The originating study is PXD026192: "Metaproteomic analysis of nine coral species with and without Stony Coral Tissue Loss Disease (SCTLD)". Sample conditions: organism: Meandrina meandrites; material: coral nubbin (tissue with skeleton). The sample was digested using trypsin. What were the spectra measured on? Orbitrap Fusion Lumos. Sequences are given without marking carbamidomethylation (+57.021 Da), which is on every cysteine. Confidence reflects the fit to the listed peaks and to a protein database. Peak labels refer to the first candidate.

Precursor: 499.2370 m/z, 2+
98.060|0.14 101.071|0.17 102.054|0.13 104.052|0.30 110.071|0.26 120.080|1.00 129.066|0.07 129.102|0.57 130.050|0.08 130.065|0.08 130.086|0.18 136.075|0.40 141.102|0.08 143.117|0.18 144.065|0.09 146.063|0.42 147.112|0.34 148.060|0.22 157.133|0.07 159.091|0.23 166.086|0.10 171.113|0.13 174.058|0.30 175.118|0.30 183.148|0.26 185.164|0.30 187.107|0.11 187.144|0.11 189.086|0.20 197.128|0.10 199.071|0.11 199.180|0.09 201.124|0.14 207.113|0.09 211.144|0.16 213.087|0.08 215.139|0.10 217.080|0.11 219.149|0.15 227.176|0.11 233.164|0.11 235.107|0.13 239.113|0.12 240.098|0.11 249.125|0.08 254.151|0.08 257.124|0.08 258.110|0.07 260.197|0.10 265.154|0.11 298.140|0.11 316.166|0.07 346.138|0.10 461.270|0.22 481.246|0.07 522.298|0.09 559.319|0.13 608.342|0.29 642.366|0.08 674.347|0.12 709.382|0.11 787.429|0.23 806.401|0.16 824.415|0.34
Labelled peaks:
147.112,y1 +K
260.197,y2 +I
461.270,y4 +SN
608.342,y5 +F
709.382,y6 +T
824.415,y7 +D
174.058,b1 +(+42.01)-M
129.102,y1-H2O
130.086,y1-NH3
806.401,y7-H2O
146.063,a1
104.052,imm. M
120.080,imm. F
Suggested sequence: (+42.01)-MDTFSNIK
P(correct): 0.99
PTMs: acetylation on the N-terminus
Matched intensity: 39%
Bond coverage: 6 of 7
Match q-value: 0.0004
Neutral mass: 996.459 Da
Residues whose order the peaks leave open: S5-N6